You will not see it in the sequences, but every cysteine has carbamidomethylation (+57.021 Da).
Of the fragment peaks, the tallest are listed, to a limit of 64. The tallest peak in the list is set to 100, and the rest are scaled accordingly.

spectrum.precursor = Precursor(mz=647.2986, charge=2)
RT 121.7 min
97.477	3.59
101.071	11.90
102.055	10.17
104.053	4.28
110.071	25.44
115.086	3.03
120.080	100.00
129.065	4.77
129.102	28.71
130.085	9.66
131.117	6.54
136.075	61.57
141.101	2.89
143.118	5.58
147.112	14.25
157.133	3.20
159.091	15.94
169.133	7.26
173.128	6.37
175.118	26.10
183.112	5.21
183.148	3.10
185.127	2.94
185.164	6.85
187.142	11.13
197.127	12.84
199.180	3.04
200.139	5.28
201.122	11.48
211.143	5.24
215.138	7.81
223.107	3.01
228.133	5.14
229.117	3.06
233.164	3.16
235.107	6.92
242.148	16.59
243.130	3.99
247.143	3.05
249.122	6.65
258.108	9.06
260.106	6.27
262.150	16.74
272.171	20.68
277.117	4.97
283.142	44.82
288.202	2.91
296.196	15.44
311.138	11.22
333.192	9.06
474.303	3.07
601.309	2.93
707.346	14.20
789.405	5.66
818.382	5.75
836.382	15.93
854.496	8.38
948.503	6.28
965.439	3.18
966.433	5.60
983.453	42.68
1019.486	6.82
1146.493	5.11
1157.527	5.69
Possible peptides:
#1 FYFENLW[Dioxidation]SR (85%)
#2 another sequence or form (15%)
Modified residues: dioxidation on W7 | Chemical formula: C62H80N14O17 | Backbone bonds with an ion: 5 of 8 | Observed mass: 1292.583 Da
Assigned peaks: 102.055 (imm(E)), 120.080 (imm(F)), 136.075 (imm(Y)), 159.091 (imm(W)), 175.118 (y_1), 200.139 (internal NL-CO), 228.133 (internal NL), 249.122 (internal FE-CO), 262.150 (y_2), 277.117 (internal FE), 283.142 (a_2), 311.138 (b_2), 707.346 (y_5), 818.382 (y_6-H2O), 836.382 (y_6), 965.439 (y_7-H2O), 966.433 (y_7-NH3), 983.453 (y_7)

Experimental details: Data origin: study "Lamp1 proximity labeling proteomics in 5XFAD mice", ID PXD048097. The sample originates from Mus musculus. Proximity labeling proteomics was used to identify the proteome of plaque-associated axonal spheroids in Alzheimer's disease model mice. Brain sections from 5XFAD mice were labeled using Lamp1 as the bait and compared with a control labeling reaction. Conditions of this sample: treatment: proximity labeling with Lamp1 bait. Digestion was done with trypsin. Fragment spectra were generated by HCD and measured on Q Exactive.